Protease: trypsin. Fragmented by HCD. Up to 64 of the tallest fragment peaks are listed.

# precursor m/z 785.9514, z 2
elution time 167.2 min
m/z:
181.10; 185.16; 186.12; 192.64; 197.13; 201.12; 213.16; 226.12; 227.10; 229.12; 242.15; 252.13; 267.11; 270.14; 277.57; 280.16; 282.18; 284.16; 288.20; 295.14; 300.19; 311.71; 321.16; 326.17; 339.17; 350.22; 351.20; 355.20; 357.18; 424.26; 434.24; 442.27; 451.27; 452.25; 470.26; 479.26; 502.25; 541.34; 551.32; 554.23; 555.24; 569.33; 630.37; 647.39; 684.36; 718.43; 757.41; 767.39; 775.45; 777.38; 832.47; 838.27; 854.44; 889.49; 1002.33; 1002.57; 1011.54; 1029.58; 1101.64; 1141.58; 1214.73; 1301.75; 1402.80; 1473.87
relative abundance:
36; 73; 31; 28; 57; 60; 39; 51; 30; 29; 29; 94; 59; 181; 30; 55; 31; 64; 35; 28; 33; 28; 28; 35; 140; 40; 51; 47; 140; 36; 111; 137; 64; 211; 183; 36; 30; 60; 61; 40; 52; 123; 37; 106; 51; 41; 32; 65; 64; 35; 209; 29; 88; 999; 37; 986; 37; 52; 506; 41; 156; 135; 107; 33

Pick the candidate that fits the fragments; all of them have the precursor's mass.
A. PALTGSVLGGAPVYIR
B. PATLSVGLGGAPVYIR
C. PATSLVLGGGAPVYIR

C, sequence PATSLVLGGGAPVYIR.

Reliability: secure, 99%
Peak assignments: int LV-CO 185.16 | int PV 197.13 | int SL 201.12 | int LV 213.16 | int GAP 226.12 | a3 242.15 | b3-H2O 252.13 | b3 270.14 | int SLV-H2O 282.18 | y2 288.20 | int SLV 300.19 | b4-H2O 339.17 | b4 357.18 | y3-NH3 434.24 | a5 442.27 | y3 451.27 | b5-H2O 452.25 | b5 470.26 | a6 541.34 | y11²⁺ 551.32 | b6 569.33 | y5-NH3 630.37 | y5 647.39 | y6 718.43 | y7 775.45 | y8 832.47 | y9 889.49 | y10 1002.57 | y11 1101.64 | y12 1214.73 | y13 1301.75 | y14 1402.80